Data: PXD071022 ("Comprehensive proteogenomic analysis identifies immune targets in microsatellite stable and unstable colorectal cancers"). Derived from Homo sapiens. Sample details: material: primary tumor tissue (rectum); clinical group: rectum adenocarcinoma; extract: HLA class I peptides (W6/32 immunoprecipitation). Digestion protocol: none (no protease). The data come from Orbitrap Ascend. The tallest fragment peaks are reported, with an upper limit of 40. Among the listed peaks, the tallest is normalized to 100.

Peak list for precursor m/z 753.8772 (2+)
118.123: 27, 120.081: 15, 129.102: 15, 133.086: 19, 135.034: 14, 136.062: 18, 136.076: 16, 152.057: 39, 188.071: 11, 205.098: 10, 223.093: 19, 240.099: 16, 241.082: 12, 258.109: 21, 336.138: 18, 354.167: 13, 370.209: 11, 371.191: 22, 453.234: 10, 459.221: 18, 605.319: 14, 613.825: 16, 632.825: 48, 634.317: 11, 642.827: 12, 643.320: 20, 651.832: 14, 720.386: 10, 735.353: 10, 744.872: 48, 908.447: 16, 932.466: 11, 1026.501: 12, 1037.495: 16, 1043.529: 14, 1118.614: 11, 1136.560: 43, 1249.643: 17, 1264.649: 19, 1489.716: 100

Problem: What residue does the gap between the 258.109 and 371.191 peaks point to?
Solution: Peak-to-peak difference 113.082; matches leucine or isoleucine (L/I), residue mass 113.084.

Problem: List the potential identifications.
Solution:
- QEIVEGMKQKMW (near certain, 99%)

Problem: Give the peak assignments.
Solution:
205.098 → y1
336.138 → y2
720.386 → y5
908.447 → y7
1037.495 → y8
1136.560 → y9
1249.643 → y10
258.109 → b2
371.191 → b3
1043.529 → b9
651.832 → b11^2
240.099 → b2-H2O
241.082 → b2-NH3
354.167 → b3-NH3
453.234 → b4-NH3
1026.501 → b9-NH3
642.827 → b11-H2O^2
643.320 → b11-NH3^2
744.872 → precursor-H2O^2

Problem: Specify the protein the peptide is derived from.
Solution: Nicotinamide phosphoribosyltransferase (NAMPT, P43490), residues 362 to 373.

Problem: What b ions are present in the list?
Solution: b2, b3, b9 and b11.